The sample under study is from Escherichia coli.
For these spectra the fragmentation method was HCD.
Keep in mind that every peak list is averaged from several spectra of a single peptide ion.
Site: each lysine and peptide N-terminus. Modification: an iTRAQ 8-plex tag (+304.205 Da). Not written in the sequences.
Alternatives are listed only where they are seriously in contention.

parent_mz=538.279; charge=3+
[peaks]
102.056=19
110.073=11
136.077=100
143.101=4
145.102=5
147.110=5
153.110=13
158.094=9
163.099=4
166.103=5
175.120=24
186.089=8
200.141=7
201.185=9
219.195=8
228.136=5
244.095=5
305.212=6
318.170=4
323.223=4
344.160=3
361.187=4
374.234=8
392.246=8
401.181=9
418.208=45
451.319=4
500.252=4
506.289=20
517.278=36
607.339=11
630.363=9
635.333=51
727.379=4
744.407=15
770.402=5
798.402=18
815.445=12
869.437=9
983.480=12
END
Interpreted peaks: 175.120 y(1) | 361.187 y(3) | 418.208 y(4) | 517.278 y(5) | 630.363 y(6) | 744.407 y(7) | 815.445 y(8) | 392.246 b(1) | 506.289 b(2) | 635.333 b(3) | 798.402 b(4) | 869.437 b(5) | 983.480 b(6) | 158.094 y(1)-NH3 | 344.160 y(3)-NH3 | 401.181 y(4)-NH3 | 500.252 y(5)-NH3 | 727.379 y(7)-NH3 | 607.339 a(3) | 770.402 a(4) | 186.089 int AN | 200.141 int NL-CO | 228.136 int NL | 244.095 int NE | 102.056 imm E | 136.077 imm Y | 305.212 tag ion
Suggested sequence: SNEYANLVGGER
Estimated confidence: firm
Modifications: only the fixed ones | Chemical formula: C61[13C]7H109N20[15N]O24 | Matched intensity: 85% | Bonds covered: 10 of 11 | Protein: Phosphoenolpyruvate synthase (ppsA, P23538) | Residues: 584-595 | Stretches of unproven order: G10-E11